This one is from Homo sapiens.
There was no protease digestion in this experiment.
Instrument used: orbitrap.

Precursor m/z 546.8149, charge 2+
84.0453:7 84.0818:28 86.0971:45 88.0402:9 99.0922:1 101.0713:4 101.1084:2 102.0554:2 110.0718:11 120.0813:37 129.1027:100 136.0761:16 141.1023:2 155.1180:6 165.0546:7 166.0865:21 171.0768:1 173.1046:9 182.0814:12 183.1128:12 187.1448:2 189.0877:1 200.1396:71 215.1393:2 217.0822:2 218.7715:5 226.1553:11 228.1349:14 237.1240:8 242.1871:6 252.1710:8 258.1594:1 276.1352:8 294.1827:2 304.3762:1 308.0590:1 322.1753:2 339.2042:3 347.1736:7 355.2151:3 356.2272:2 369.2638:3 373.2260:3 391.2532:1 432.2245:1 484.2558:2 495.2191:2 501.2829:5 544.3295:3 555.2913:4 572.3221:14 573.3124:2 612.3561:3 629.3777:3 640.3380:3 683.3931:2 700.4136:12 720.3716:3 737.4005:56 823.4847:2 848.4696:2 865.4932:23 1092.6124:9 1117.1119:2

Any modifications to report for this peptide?
None.

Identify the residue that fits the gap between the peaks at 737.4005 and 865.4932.
The observed gap, 128.0927, agrees with the residue mass of lysine (K), 128.0950.

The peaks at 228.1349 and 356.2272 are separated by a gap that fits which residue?
Gap of 128.0923 observed, consistent with residue mass 128.0950 for lysine (K).

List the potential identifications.
NLKPKFQAF, probability 98%

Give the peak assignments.
ion	m/z
Q-NH3 immonium	84.0453
K-NH3 immonium	84.0818
L/I immonium	86.0971
Q immonium	101.0713
K immonium	101.1084
F immonium	120.0813
y1	166.0865
a2	200.1396
internal KP	226.1553
b2	228.1349
y2	237.1240
internal LK	242.1871
internal FQ	276.1352
b3-NH3	339.2042
y3-H2O	347.1736
b3	356.2272
internal PKF	373.2260
y4-NH3	495.2191
internal PKFQ	501.2829
internal PKFQA	572.3221
y6-NH3	720.3716
y6	737.4005
y7-NH3	848.4696
y7	865.4932

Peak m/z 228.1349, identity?
Ion b2 is the peak at m/z 228.1349: the first 2 residues (NL), charge 1+.

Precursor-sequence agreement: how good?
The mass error is +2.3 ppm, as the calculated m/z is 546.8137.

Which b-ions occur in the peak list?
b2 and b3.